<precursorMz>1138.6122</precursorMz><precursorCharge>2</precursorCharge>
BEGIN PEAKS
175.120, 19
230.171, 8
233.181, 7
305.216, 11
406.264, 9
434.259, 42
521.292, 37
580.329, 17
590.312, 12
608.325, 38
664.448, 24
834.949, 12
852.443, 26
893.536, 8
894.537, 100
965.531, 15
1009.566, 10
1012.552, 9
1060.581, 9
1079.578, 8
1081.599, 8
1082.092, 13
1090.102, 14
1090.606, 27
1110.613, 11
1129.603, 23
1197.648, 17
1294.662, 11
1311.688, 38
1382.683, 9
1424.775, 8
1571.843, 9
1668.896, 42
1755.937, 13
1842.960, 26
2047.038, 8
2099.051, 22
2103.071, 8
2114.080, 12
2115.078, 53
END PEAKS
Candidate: (tmtpro)-ESSPFINSTDTEK(tmtpro)GR (99%)
Molecular formula: C85[13C]14H160N22[15N]4O34 | Bonds covered: 12 of 14 | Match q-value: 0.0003 | Protein match: Solute carrier family 12 member 5 (Slc12a5, Q91V14) | Protein's organism: Mus musculus | Neutral mass: 2275.210 Da
Assignments: y1 175.120; intact tag 305.216; a1 406.264; b1 434.259; b2 521.292; a3 580.329; b3-H2O 590.312; b3 608.325; y3 664.448; y12²⁺ 834.949; b5 852.443; y5 894.537; b6 965.531; y6 1009.566; b7 1079.578; y7 1110.613; precursor-H2O²⁺ 1129.603; y8 1197.648; y9-NH3 1294.662; y9 1311.688; b10 1382.683; y10 1424.775; y11 1571.843; y12 1668.896; y13 1755.937; y14 1842.960

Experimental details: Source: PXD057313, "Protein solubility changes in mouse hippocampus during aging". The sample analysed here came from Mus musculus. The study examines how protein solubility changes in the mouse hippocampus during aging, profiling soluble and insoluble protein fractions. Samples from different ages and fractions were labelled with 18-plex TMT, pooled, and fractionated by basic pH reverse phase chromatography, so each run holds all conditions. The sample: run type: fraction series; material: hippocampus; fraction: 40. Digest: trypsin. Instrument = Orbitrap Exploris 480; fragmentation = HCD.